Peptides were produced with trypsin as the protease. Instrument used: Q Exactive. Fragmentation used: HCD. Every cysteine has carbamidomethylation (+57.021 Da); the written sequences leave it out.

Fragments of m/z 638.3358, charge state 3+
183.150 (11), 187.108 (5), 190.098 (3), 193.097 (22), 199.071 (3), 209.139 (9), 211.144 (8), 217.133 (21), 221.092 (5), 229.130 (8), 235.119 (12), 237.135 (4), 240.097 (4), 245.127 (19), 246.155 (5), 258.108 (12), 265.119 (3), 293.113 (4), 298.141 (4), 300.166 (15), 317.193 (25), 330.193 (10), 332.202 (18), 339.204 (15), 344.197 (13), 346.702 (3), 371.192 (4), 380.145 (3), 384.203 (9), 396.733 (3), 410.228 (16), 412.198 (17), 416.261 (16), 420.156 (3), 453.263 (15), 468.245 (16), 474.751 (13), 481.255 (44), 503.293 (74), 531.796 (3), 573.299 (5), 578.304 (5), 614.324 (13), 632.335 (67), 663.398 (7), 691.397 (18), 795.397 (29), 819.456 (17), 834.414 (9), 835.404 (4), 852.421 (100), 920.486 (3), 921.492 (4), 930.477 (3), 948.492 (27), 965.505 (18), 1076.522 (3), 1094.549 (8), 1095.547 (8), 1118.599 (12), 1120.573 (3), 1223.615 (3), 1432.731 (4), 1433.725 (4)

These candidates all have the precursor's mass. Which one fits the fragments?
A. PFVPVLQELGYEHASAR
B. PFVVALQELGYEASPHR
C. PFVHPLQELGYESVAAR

It's C: PFVHPLQELGYESVAAR.

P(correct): 99%
Peak labels:
| m/z | ion |
|---|---|
| 183.150 | int(PL-CO) |
| 187.108 | int(SV) |
| 193.097 | int(GY-CO) |
| 209.139 | int(VH-CO) |
| 211.144 | int(PL) |
| 217.133 | a_2 |
| 221.092 | int(GY) |
| 229.130 | y_2-NH3 |
| 235.119 | int(HP) |
| 237.135 | int(VH) |
| 240.097 | int(QE-H2O) |
| 245.127 | b_2 |
| 246.155 | y_2 |
| 258.108 | int(QE) |
| 265.119 | int(YE-CO) |
| 293.113 | int(YE) |
| 300.166 | y_3-NH3 |
| 317.193 | y_3 |
| 339.204 | int(PLQ) |
| 344.197 | b_3 |
| 371.192 | int(LQE) |
| 380.145 | int(YES) |
| 384.203 | int(FVH) |
| 410.228 | b_7++ |
| 416.261 | y_4 |
| 453.263 | a_4 |
| 468.245 | int(PLQE) |
| 474.751 | b_8++ |
| 481.255 | b_4 |
| 503.293 | y_5 |
| 578.304 | b_5 |
| 614.324 | y_6-H2O |
| 632.335 | y_6 |
| 663.398 | a_6 |
| 691.397 | b_6 |
| 795.397 | y_7 |
| 819.456 | b_7 |
| 834.414 | b_15++ |
| 852.421 | y_8 |
| 930.477 | b_8-H2O |
| 948.492 | b_8 |
| 965.505 | y_9 |
| 1094.549 | y_10 |
| 1095.547 | y_10 isotope |
| 1118.599 | b_10 |
| 1432.731 | y_13 |
| 1433.725 | y_13 isotope |